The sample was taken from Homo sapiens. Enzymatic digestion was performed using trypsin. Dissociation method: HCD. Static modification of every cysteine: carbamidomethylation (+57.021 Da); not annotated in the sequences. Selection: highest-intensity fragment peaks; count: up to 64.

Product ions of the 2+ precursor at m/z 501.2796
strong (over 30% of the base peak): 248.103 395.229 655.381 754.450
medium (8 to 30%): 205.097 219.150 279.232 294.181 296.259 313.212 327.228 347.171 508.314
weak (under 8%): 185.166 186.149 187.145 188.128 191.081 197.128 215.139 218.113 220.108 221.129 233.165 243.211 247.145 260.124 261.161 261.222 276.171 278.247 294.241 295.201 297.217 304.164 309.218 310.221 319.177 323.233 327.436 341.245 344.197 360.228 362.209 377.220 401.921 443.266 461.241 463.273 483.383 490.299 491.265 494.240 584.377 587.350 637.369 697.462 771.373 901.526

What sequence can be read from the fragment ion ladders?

With m/z 501.2796 and charge 2+, the precursor has a neutral mass of 1000.545 Da.

y series (read from the C-terminus; start 19.018, water plus a proton):
y2 294.181: +275.163 = tentatively F + K, order unknown
y3 395.229: +101.048 = T
y4 508.314: +113.085 = L/I
y5 655.381: +147.067 = F
y6 754.450: +99.069 = V
y7 901.526: +147.076 = F
What remains between the final y ion and the whole peptide (MH+)? 100.03 = G with the terminal +43.01

Reading the b ions from the N-terminus, with a proton (1.007) as the start:
b? 248.103: +247.096 = an unassigned stretch
b? 347.171: +99.068 = V
b? 494.240: +147.069 = F

These steps get as far as [Carbamyl]-GFVFLT[275.163 Da], leaving the gaps open. L stands for leucine or isoleucine, which have the same mass.

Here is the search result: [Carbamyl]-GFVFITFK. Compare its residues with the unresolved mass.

- FK: calculated 275.163, observed 275.163
The peptide's calculated mass is 1000.538 Da.

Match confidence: confident, 99%
Interpreted peaks:
187.145 int IT-CO
197.128 int IT-H2O
215.139 int IT
219.150 int FV-CO
220.108 a2
233.165 int FI-CO
247.145 int FV
248.103 b2
261.161 int FI
276.171 y2-H2O
294.181 y2
319.177 a3
344.197 int FIT-H2O
347.171 b3
360.228 int VFI
362.209 int FIT
377.220 y3-H2O
395.229 y3
490.299 y4-H2O
494.240 b4
508.314 y4
637.369 y5-H2O
655.381 y5
754.450 y6
901.526 y7